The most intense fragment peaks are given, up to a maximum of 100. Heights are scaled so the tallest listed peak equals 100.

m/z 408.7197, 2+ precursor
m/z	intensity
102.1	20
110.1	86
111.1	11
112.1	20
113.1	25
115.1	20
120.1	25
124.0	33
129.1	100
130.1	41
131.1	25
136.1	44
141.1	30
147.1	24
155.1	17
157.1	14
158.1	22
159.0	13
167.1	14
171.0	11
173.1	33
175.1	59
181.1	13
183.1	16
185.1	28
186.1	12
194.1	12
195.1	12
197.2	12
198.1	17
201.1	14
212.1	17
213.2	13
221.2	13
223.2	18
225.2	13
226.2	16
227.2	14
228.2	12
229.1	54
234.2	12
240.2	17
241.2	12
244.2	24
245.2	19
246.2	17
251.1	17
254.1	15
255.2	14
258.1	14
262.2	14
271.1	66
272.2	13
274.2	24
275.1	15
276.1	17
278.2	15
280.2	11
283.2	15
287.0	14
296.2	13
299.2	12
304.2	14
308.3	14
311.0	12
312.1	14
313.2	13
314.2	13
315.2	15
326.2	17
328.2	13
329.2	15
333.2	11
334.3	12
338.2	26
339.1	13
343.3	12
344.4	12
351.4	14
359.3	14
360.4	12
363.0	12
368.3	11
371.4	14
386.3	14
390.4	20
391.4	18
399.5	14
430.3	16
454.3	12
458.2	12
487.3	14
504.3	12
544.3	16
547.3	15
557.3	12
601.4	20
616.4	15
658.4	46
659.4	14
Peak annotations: 175.1 y1 +R | 359.3 y3 +LA | 430.3 y4 +A | 487.3 y5 +G | 544.3 y6 +G | 601.4 y7 +G | 658.4 y8 +G | 458.2 b7 | 141.1 b2-H2O | 198.1 b3-H2O | 659.4 y8 isotope
Possible identities: {"GTGGGGALAR": "99%"}
Chemical formula: C32H57N13O12 | Calculated mass: 815.4250 Da | Explained intensity: 13% | Cleavages seen: 7 of 9 | Taxon: Mus musculus | Neutral mass: 815.425 Da | Residues the ladder does not order: G1-T2, L8-A9

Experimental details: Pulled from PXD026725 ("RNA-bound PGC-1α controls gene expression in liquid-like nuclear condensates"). The sample comes from Mus musculus. Proteins were digested with trypsin. Fragments were measured at unit resolution, so match them within 0.5 m/z.